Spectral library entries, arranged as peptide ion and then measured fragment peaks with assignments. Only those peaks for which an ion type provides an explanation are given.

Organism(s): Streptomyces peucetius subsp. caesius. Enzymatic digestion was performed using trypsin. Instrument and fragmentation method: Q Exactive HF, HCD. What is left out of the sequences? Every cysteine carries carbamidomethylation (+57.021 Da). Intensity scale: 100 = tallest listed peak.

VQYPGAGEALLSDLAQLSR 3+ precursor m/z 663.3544
157.133/6[int. AL-CO] 175.119/29[y1] 185.129/6[int. AL]
187.072/15[int. GE] 200.103/7[int. AQ] 201.123/11[int. LS]
211.107/22[b2-NH3] 226.118/14[int. PGA] 228.134/73[b2]
245.127/7[y2-NH3] 258.109/10[int. AGE] 262.152/34[y2]
283.141/15[int. PGAG] 300.157/6[int. DLA] 316.152/11[int. LSD]
375.234/26[y3] 391.198/16[b3] 412.182/31[int. PGAGE]
483.219/24[int. PGAGEA] 503.295/32[y4] 574.332/79[y5]
616.312/9[b6] 669.414/6[y6-H2O] 673.333/8[b7]
687.415/63[y6] 802.449/46[y7] 873.412/36[b9]
889.472/100[y8] 986.495/11[b10] 1002.558/47[y9]
1115.647/19[y10] 1186.667/11[y11]
Estimated probability: 0.99

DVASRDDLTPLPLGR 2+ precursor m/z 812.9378
158.093/18[y1-NH3] 175.119/79[y1] 187.108/23[a2]
215.104/14[b2] 425.250/25[y4-NH3] 442.280/31[y4]
644.298/22[b6] 652.414/33[y6] 755.422/100[y14++]
759.326/47[b7] 803.936/23[parent-H2O++] 804.423/44[parent-NH3++]
866.552/54[y8] 973.458/19[b9] 981.571/16[y9]
1096.601/14[y10] 1155.606/13[a11] 1183.596/32[b11]
Estimated probability: 0.99

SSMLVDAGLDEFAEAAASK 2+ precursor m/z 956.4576
147.113/13[y1] 159.076/8[int. AS] 173.093/8[int. AE-CO]
175.072/11[b2] 185.165/17[int. LV-CO] 201.089/8[int. AE]
213.160/17[int. LV] 216.134/12[y2-H2O] 217.137/21[int. ML-CO]
234.144/22[y2] 245.132/21[int. ML] 278.116/17[a3]
286.138/11[int. VDA] 288.101/100[b3-H2O] 301.153/7[int. AAAS]
305.182/26[y3] 306.112/88[b3] 328.187/15[int. LVD]
332.164/17[int. SML] 357.179/13[int. DAGL] 376.219/34[y4]
391.201/20[a4] 401.185/17[b4-H2O] 419.196/59[b4]
430.228/11[y5-NH3] 447.253/39[y5] 576.296/23[y6]
647.336/21[y7] 794.397/20[y8] 923.441/20[y9]
1038.472/43[y10] 1151.567/25[y11] 1208.580/72[y12]
1279.621/39[y13] 1394.644/75[y14] 1493.714/28[y15]
Estimated probability: 0.99

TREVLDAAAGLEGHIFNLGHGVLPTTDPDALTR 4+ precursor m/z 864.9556
415.181/7[int. PTTD] 460.288/25[y4] 543.776/8[y10++]
672.368/77[y6] 701.366/13[b20+++] 710.860/15[b14++]
714.375/19[b6] 720.373/62[b21+++] 738.385/6[y14-NH3++]
753.395/28[b22+++] 767.403/6[b15++] 785.416/8[b7]
787.392/5[y7] 791.092/8[b23+++] 856.453/14[b8]
888.438/9[y8] 897.965/6[b17++] 927.491/8[b9]
954.495/5[b18++] 983.013/23[b19++] 984.509/23[b10]
989.482/9[y9] 1080.555/6[b11-NH3] 1086.542/100[y10]
1097.610/6[b11] 1116.075/5[y21++] 1129.572/5[b22++]
1186.112/5[b23++] 1199.625/20[y11] 1226.637/7[b12]
1283.660/8[b13] 1355.722/8[y13]
Estimated probability: 0.99

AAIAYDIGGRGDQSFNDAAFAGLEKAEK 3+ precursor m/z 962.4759
207.113/12[int. AY-CO] 235.109/9[int. AY] 256.166/100[b3]
258.144/17[y2-H2O] 299.209/16[a4] 301.117/10[int. GDQ]
327.202/48[b4] 329.182/8[y3-H2O] 347.191/19[y3]
350.134/17[int. AYD] 463.217/12[int. IAYD] 475.285/24[y4]
604.330/16[y5] 605.297/21[b6] 679.327/9[b14-H2O++]
774.433/41[y7] 845.476/55[y8] 956.473/11[parent-H2O+++]
988.511/18[b10] 992.545/50[y9] 1063.570/27[y10]
1064.568/29[y10 M+1] 1084.522/36[y21++] 1134.618/31[y11]
1141.074/10[y22++] 1141.563/24[b23++] 1142.539/8[b12-H2O]
1198.581/19[y23++] 1249.642/14[y12] 1280.099/23[y24++]
1315.610/17[y25++] 1363.670/11[y13] 1364.666/12[y13 M+1]
1375.651/15[b14]
Estimated probability: 0.99